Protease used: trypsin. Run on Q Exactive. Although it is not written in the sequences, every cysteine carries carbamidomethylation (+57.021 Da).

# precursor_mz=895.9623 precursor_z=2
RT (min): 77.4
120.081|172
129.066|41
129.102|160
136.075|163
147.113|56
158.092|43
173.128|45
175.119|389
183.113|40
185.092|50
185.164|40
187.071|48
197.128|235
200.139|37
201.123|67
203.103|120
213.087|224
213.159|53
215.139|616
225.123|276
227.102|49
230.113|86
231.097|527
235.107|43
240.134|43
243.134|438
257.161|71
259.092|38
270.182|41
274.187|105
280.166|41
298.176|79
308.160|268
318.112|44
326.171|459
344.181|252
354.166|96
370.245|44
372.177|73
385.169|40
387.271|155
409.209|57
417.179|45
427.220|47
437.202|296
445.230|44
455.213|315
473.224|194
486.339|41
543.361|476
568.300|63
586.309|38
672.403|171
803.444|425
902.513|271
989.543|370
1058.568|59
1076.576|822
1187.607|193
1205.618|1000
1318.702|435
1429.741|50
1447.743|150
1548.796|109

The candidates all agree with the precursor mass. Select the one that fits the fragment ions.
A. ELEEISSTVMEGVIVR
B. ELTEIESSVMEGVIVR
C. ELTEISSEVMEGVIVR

Candidate B. How many b and y ions match? 11 for A, 18 for B and 16 for C.

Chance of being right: 99%
Labelled peaks: {"y1+ +R": 175.119, "y2+ +V": 274.187, "y3+ +I": 387.271, "y4+ +V": 486.339, "y5+ +G": 543.361, "y6+ +E": 672.403, "y7+ +M": 803.444, "y8+ +V": 902.513, "y9+ +S": 989.543, "y10+ +S": 1076.576, "y11+ +E": 1205.618, "y12+ +I": 1318.702, "y13+ +E": 1447.743, "y14+ +T": 1548.796, "b2+ +EL": 243.134, "b3+ +T": 344.181, "b4+ +E": 473.224, "b5+ +I": 586.309, "y1-NH3+": 158.092, "y2-NH3+": 257.161, "y3-NH3+": 370.245, "y10-H2O+": 1058.568, "y11-H2O+": 1187.607, "y13-H2O+": 1429.741, "b2-H2O+": 225.123, "b3-H2O+": 326.171, "b4-H2O+": 455.213, "b5-H2O+": 568.300, "a2+": 215.139, "a4+": 445.230, "int VI-CO": 185.164, "int EG": 187.071, "int TE-CO": 203.103, "int TE-H2O": 213.087, "int VI": 213.159, "int TE": 231.097, "int GVI": 270.182, "int MEG": 318.112, "int EIE-H2O": 354.166, "int EIE": 372.177, "int VMEG": 417.179}